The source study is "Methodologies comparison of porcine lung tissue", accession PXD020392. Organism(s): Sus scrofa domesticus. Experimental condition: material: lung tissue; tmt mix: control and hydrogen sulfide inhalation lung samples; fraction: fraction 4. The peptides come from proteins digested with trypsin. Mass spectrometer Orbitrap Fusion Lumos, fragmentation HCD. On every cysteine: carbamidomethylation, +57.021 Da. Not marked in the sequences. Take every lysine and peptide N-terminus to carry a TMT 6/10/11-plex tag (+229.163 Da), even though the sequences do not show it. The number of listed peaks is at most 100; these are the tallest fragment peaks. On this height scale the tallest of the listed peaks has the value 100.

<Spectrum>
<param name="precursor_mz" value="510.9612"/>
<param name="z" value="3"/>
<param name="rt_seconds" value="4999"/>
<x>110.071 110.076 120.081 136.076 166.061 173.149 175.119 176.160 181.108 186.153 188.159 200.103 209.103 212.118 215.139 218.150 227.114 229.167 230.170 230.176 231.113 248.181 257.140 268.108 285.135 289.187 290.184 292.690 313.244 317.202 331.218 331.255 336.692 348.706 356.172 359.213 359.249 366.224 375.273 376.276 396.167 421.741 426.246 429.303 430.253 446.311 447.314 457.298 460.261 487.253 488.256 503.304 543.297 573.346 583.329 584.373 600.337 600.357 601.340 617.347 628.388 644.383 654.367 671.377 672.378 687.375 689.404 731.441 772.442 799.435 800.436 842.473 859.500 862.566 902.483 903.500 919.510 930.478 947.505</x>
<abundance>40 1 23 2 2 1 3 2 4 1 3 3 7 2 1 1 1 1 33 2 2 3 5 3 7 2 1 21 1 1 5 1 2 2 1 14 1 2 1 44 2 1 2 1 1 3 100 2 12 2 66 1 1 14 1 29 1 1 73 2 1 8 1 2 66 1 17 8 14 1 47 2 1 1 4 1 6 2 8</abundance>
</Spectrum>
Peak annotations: 110.071 [imm(H)], 120.081 [imm(F)], 181.108 [int HA-CO], 200.103 [int AQ], 209.103 [int HA], 230.170 [tag ion], 257.140 [int FH-CO], 285.135 [int FH], 292.690 [y3²⁺], 331.218 [a1], 356.172 [int FHA], 359.213 [b1], 359.249 [y1-NH3], 366.224 [y4²⁺], 376.276 [y1], 421.741 [y5-NH3²⁺], 429.303 [y2-H2O], 430.253 [y5²⁺], 447.314 [y2], 460.261 [a2], 488.256 [b2], 573.346 [a3], 583.329 [b3-H2O], 584.373 [y3], 601.340 [b3], 644.383 [a4], 654.367 [b4-H2O], 672.378 [b4], 731.441 [y4], 772.442 [a5], 800.436 [b5], 842.473 [y5-NH3], 859.500 [y5], 919.510 [a6], 930.478 [b6-NH3], 947.505 [b6]
Peptide: EELAQFHAK, probability 99%
Mods: only the fixed ones; Theoretical neutral mass: 1529.8608 Da; Mass error: +0.7 ppm; Matched intensity: 88%; Precursor neutral mass: 1529.862 Da; Residues whose order the peaks leave open: none